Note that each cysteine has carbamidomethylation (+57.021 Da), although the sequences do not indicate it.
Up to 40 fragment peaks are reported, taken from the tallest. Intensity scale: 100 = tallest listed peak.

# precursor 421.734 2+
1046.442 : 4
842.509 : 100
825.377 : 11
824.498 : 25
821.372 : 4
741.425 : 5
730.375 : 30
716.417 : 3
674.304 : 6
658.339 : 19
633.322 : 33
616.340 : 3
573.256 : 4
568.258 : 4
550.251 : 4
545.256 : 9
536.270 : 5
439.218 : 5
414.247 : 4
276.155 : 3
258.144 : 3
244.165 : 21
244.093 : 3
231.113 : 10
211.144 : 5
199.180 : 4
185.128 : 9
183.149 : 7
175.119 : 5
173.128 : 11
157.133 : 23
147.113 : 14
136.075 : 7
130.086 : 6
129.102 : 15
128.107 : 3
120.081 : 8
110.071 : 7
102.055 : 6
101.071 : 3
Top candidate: AIIADDPK
P(correct): 95%
Modified residues: none | Intensity explained: 26%
Peak labels: y1-H2O at 129.102; y1-NH3 at 130.086; y1 at 147.113; a2 at 157.133; b2 at 185.128; y2 at 244.165; y5 at 545.256; y6 at 658.339

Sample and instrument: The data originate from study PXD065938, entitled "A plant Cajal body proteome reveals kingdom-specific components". Organism of origin: Nicotiana benthamiana. Recorded for this sample: material: leaf nuclear fractions and isolated Cajal bodies; extract: fluorescence-activated sorted nuclei and particles, crosslink reversed; method: label-free, Orbitrap Exploris 480, top20 HCD; pooled peak list. Proteins were subjected to digestion with trypsin. Fragment peaks have been charge-reduced to 1+ wherever their charge could be determined.